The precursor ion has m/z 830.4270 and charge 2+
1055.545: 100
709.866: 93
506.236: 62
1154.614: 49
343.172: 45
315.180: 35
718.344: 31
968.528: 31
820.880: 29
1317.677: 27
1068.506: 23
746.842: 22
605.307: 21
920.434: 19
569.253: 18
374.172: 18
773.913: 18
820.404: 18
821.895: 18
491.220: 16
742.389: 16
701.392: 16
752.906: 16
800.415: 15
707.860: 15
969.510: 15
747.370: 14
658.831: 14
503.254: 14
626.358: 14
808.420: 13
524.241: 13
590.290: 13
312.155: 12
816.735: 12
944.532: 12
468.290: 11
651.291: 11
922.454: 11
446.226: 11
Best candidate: (+57.02)-VWYVSNIDGTHIAK
Conf.: 40%
Measured neutral mass: 1658.839 Da
Fragment matches:
1055.545: 100 [y10]
709.866: 93 [unassigned]
506.236: 62 [b3]
1154.614: 49 [y11]
343.172: 45 [b2]
315.180: 35 [a2]
718.344: 31 [unassigned]
968.528: 31 [y9]
820.880: 29 [unassigned]
1317.677: 27 [y12]
1068.506: 23 [unassigned]
746.842: 22 [unassigned]
605.307: 21 [b4]
920.434: 19 [unassigned]
569.253: 18 [unassigned]
374.172: 18 [unassigned]
773.913: 18 [unassigned]
820.404: 18 [unassigned]
821.895: 18 [unassigned]
491.220: 16 [unassigned]
742.389: 16 [unassigned]
701.392: 16 [unassigned]
752.906: 16 [unassigned]
800.415: 15 [unassigned]
707.860: 15 [unassigned]
969.510: 15 [unassigned]
747.370: 14 [unassigned]
658.831: 14 [unassigned]
503.254: 14 [unassigned]
626.358: 14 [y6]
808.420: 13 [unassigned]
524.241: 13 [unassigned]
590.290: 13 [unassigned]
312.155: 12 [unassigned]
816.735: 12 [unassigned]
944.532: 12 [unassigned]
468.290: 11 [y4]
651.291: 11 [unassigned]
922.454: 11 [unassigned]
446.226: 11 [unassigned]

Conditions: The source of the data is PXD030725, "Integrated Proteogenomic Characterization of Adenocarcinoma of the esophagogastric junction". The sample was obtained from Homo sapiens. Sample details: material: esophagogastric junction tissue. Proteolysis was carried out with trypsin. Analysis was carried out on autoflex.